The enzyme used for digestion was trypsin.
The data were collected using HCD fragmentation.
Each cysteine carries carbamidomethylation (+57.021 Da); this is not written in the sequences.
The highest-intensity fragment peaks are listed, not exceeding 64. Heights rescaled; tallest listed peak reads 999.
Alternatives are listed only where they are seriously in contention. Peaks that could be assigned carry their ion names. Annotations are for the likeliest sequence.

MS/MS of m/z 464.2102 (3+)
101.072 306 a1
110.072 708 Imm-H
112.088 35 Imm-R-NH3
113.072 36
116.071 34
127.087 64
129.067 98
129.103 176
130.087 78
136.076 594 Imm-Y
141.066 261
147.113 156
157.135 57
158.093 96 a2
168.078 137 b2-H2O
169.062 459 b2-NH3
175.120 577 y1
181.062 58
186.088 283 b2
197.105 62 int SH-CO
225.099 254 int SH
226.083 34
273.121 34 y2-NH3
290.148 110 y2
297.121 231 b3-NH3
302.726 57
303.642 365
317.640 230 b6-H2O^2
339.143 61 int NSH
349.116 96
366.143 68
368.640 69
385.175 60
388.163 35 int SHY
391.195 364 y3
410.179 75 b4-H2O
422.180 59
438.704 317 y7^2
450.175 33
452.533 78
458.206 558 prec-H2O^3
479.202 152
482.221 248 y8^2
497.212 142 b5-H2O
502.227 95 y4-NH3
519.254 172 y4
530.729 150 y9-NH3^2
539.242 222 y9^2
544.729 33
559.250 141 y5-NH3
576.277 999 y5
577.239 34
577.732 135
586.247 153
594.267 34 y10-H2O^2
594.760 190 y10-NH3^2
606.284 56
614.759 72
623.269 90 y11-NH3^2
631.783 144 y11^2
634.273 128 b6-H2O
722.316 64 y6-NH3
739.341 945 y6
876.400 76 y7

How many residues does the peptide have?
A total of 12 residues.

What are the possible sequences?
QGQNSHYGQTDR (confidence 0.99)

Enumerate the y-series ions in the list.
y1, y2, y3, y4, y5, y6, y7, y8, y9 and y11.

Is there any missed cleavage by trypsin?
Zero missed sites.